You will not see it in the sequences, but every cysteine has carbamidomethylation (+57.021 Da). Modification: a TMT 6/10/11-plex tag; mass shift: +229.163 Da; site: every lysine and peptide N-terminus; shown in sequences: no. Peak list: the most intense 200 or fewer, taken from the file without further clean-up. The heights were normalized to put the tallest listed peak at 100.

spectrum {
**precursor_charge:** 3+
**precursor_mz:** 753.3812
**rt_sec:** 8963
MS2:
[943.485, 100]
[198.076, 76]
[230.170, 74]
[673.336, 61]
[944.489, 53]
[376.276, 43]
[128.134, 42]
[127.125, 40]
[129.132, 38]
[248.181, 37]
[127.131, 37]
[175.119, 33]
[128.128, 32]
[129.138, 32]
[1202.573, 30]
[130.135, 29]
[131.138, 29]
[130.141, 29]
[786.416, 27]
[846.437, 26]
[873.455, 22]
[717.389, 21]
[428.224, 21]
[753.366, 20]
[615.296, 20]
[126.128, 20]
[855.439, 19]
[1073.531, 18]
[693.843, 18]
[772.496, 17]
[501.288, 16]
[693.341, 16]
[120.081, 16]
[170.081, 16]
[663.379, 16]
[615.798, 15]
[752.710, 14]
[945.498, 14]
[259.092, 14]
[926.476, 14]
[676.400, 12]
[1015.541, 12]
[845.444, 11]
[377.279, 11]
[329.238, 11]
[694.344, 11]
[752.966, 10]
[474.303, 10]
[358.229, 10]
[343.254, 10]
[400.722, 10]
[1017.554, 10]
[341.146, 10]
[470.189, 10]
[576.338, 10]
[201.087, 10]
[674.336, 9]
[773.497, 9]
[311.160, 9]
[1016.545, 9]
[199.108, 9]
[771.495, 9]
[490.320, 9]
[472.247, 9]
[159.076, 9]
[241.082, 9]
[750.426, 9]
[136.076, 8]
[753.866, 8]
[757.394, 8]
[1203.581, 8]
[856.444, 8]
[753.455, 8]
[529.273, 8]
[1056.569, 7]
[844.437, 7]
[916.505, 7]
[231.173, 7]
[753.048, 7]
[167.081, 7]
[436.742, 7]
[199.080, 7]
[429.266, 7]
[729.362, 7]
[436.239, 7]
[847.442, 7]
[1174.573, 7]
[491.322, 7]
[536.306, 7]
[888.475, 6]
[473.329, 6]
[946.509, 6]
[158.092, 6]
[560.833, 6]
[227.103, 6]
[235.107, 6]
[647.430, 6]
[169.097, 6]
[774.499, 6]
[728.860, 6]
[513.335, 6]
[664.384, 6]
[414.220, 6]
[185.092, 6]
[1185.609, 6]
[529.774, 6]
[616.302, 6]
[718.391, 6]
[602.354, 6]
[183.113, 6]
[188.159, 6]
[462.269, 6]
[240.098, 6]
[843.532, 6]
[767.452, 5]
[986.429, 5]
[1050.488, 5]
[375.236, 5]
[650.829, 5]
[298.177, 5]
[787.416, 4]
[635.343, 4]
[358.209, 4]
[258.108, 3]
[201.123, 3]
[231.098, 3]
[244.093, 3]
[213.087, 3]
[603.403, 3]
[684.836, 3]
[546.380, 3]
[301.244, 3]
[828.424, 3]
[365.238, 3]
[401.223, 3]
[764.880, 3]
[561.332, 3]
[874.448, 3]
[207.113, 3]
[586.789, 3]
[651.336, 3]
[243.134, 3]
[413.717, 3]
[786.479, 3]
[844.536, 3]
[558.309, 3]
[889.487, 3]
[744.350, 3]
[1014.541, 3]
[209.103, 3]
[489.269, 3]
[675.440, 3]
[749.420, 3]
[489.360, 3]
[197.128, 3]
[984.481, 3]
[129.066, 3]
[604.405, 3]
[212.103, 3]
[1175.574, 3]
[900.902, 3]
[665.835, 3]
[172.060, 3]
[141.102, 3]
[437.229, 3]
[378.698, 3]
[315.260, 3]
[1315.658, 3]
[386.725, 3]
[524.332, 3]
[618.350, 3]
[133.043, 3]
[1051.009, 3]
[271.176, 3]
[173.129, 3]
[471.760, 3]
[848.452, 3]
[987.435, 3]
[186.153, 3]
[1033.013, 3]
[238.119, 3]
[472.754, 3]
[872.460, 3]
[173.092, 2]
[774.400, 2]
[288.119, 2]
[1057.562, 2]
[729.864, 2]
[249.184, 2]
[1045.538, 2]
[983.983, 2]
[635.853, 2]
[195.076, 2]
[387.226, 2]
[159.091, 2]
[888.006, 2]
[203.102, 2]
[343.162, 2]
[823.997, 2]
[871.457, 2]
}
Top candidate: VGDGDLSAEEIPENEVSLR
How sure: very high, 99%
Mods: only the fixed ones | Matched intensity: 50% | Bonds covered: 14 of 18 | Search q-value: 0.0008 | Measured neutral mass: 2257.122 Da
Fragment ions:
- 126.128: tag reporter
- 127.125: tag reporter
- 127.131: tag reporter
- 128.128: tag reporter
- 128.134: tag reporter
- 129.132: tag reporter
- 129.138: tag reporter
- 130.135: tag reporter
- 130.141: tag reporter
- 131.138: tag reporter
- 158.092: y1-NH3
- 175.119: y1
- 230.170: intact tag
- 231.173: intact tag 13C
- 271.176: y2-NH3
- 288.119: int SAE
- 301.244: a1
- 329.238: b1
- 341.146: int PEN
- 343.162: int NEV
- 358.209: y3-NH3
- 375.236: y3
- 470.189: int PENE
- 472.247: y8^2
- 474.303: y4
- 501.288: b3
- 558.309: b4
- 673.336: b5
- 674.336: b5 13C
- 684.836: y12-NH3^2
- 717.389: y6
- 718.391: y6 13C
- 786.416: b6
- 787.416: b6 13C
- 828.424: y7-H2O
- 846.437: y7
- 847.442: y7 13C
- 848.452: y7 13C2
- 855.439: b7-H2O
- 856.444: b7-H2O 13C
- 873.455: b7
- 926.476: b8-H2O
- 943.485: y8
- 944.489: y8 13C
- 945.498: y8 13C2
- 946.509: y8 13C3
- 1045.538: a9
- 1056.569: y9
- 1073.531: b9
- 1174.573: a10
- 1175.574: a10 13C
- 1185.609: y10
- 1202.573: b10
- 1203.581: b10 13C
- 1315.658: b11

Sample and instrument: Sample: Homo sapiens. Digestion protease: trypsin. Instrument: Q Exactive; fragmentation: HCD.